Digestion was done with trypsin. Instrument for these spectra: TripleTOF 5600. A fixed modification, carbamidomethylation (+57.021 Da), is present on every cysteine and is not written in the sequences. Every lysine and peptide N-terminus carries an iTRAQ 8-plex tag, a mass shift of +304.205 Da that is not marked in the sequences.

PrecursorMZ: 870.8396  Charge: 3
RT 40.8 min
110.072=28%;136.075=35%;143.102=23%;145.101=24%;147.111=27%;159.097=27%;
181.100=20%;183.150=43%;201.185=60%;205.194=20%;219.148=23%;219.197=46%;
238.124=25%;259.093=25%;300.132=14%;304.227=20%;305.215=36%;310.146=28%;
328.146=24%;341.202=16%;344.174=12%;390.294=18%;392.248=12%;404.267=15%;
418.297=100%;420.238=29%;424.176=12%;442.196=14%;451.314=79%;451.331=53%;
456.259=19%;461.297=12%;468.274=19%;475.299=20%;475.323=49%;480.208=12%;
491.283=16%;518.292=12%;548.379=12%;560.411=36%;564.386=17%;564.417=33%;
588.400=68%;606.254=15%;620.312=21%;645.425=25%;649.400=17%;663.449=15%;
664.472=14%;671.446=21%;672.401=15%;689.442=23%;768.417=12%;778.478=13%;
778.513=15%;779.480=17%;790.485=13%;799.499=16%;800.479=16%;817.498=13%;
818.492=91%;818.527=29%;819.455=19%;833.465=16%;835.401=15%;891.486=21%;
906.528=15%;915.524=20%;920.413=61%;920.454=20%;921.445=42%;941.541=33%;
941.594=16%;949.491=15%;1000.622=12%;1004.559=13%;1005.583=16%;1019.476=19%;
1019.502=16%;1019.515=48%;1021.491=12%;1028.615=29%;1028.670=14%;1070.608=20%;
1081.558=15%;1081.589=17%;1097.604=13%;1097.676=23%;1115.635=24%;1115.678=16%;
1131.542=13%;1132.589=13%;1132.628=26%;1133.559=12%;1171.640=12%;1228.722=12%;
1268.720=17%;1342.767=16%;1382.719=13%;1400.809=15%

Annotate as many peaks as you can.
451.314  y1 +K
1070.608  y6
1171.640  y7 +T
1268.720  y8 +P
418.297  b1 +L
475.323  b2 +G
588.400  b3 +I
689.442  b4 +T
818.492  b5 +E
1028.615  b7 +PI
1115.678  b8 +S
1228.722  b9 +L
1342.767  b11 +GG
671.446  b4-H2O
800.479  b5-H2O
390.294  a1
560.411  a3
136.075  immonium Y

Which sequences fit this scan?
1. LGITEPISLGGPTEYDVIK (0.99)

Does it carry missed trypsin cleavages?
No, none.

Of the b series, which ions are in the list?
b1, b2, b3, b4, b5, b7, b8, b9 and b11.